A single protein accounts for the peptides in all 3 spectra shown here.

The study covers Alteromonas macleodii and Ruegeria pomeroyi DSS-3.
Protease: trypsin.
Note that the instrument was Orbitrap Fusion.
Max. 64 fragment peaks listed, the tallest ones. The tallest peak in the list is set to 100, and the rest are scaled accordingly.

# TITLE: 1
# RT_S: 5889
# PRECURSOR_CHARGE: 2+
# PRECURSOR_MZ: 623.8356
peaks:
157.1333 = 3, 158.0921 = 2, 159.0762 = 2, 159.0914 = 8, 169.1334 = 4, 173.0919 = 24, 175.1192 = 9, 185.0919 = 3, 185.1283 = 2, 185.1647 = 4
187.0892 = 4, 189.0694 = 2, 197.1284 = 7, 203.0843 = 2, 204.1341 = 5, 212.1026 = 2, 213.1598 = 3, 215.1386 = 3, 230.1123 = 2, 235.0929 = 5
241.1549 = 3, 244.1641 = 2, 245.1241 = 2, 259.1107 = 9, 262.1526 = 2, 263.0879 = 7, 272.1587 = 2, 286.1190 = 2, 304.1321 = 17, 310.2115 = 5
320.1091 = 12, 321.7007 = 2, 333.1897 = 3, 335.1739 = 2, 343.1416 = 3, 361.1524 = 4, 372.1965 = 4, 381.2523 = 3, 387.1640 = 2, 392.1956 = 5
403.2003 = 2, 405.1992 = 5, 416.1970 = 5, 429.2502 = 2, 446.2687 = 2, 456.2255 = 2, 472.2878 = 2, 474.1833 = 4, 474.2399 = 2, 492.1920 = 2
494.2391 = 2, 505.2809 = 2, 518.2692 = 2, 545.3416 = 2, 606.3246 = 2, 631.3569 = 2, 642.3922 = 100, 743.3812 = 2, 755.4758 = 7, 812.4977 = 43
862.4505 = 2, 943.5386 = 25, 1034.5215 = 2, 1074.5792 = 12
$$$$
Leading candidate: TAMMGIPVLASR [99%]
What each peak is: y1 = 175.1192 | y2 = 262.1526 | y3 = 333.1897 | y4 = 446.2687 | y5 = 545.3416 | y6 = 642.3922 | y6^2 = 321.7007 | y7 = 755.4758 | y8 = 812.4977 | y9 = 943.5386 | y10 = 1074.5792 | b2 = 173.0919 | b3 = 304.1321 | b5 = 492.1920 | y1-NH3 = 158.0921 | y2-NH3 = 245.1241 | y4-NH3 = 429.2502 | b3-H2O = 286.1190 | b5-H2O = 474.1833 | int. LA-CO = 157.1333 | int. AS = 159.0762 | int. PV-CO = 169.1334 | int. LA = 185.1283 | int. VL-CO = 185.1647 | int. MG = 189.0694 | int. PV = 197.1284 | int. AM = 203.0843 | int. VL = 213.1598 | int. MM-CO = 235.0929 | int. MM = 263.0879 | int. LAS = 272.1587 | int. IPV = 310.2115 | int. MMG = 320.1091 | int. PVLA = 381.2523

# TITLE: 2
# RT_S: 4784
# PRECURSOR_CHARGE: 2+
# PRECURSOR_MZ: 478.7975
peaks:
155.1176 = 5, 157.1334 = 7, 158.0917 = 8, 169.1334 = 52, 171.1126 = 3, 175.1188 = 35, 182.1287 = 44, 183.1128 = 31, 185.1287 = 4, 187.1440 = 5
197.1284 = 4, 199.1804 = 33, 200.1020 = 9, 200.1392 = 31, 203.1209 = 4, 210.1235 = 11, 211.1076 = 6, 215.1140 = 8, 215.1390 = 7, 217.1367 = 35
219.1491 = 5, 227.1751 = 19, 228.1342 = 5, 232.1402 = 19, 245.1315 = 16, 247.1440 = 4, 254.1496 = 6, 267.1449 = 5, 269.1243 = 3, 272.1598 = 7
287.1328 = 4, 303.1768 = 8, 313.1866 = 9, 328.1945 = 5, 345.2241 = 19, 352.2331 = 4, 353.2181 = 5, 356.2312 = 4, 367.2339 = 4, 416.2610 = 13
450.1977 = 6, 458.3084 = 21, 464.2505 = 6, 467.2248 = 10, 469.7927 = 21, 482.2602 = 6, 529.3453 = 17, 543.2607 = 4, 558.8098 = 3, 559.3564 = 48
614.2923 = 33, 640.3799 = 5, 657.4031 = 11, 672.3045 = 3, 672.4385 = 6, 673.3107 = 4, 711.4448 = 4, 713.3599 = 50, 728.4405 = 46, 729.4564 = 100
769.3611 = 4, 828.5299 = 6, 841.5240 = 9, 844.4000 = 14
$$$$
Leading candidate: QVGLTLIGR [99%]
What each peak is: y1 = 175.1188 | y2 = 232.1402 | y3 = 345.2241 | y4 = 458.3084 | y5 = 559.3564 | y6 = 672.4385 | y7 = 729.4564 | y8 = 828.5299 | b2 = 228.1342 | y1-NH3 = 158.0917 | y2-NH3 = 215.1140 | y3-NH3 = 328.1945 | y7-H2O = 711.4448 | y7-H2O^2 = 356.2312 | b2-H2O = 210.1235 | b2-NH3 = 211.1076 | b3-H2O = 267.1449 | b5-NH3 = 482.2602 | a2 = 200.1392 | p-H2O^2 = 469.7927 | int. GLT-H2O = 254.1496 | int. GLT = 272.1598
Apparently also in the isolation window: LMVFYER, charge 2, m/z 479.25; its peaks: b2 = 245.1315 | y3 = 467.2248 | y4 = 614.2923 | y5 = 713.3599 | y6 = 844.4000

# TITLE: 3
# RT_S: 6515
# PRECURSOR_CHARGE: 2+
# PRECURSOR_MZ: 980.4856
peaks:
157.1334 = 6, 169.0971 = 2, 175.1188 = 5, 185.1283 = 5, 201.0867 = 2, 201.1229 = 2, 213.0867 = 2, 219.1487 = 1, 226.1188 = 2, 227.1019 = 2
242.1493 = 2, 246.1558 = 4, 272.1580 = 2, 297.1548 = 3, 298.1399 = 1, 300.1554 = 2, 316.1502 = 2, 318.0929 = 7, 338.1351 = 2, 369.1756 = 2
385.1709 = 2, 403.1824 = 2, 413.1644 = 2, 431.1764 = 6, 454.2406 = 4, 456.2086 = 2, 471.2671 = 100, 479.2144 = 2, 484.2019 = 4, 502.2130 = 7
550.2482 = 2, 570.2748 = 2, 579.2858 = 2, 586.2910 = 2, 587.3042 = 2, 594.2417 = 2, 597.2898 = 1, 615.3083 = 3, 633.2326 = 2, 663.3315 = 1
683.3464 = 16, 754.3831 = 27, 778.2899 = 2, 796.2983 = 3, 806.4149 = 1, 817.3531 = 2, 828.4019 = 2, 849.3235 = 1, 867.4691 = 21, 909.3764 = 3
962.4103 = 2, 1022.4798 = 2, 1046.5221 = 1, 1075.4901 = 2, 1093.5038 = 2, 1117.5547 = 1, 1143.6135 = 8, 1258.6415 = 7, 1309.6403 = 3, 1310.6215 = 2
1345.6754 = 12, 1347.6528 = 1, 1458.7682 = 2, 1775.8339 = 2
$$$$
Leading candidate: AISDDLSDYIIAPDPGAAR [99%]
What each peak is: y1 = 175.1188 | y2 = 246.1558 | y5 = 471.2671 | y6 = 586.2910 | y7 = 683.3464 | y8 = 754.3831 | y9 = 867.4691 | y11 = 1143.6135 | y12 = 1258.6415 | y13 = 1345.6754 | y14 = 1458.7682 | y17 = 1775.8339 | b2 = 185.1283 | b3 = 272.1580 | b5 = 502.2130 | b8 = 817.3531 | b10 = 1093.5038 | y5-NH3 = 454.2406 | b4-H2O = 369.1756 | b5-H2O = 484.2019 | b6-H2O = 597.2898 | b9-H2O = 962.4103 | b10-H2O = 1075.4901 | a2 = 157.1334 | int. AP = 169.0971 | int. IS = 201.1229 | int. PD = 213.0867 | int. PGA = 226.1188 | int. PGAA = 297.1548 | int. ISD-H2O = 298.1399 | int. ISD = 316.1502 | int. SDD = 318.0929 | int. ISDD = 431.1764 | int. LSDY = 479.2144

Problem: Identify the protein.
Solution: Sulfur carrier protein FdhD (fdhD, Q5LX92, Ruegeria pomeroyi).

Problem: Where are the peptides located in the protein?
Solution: AISDDLSDYIIAPDPGAAR (2-20), TAMMGIPVLASR (224-235), QVGLTLIGR (248-256).

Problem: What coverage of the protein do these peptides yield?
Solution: 40 out of 293 residues (14%).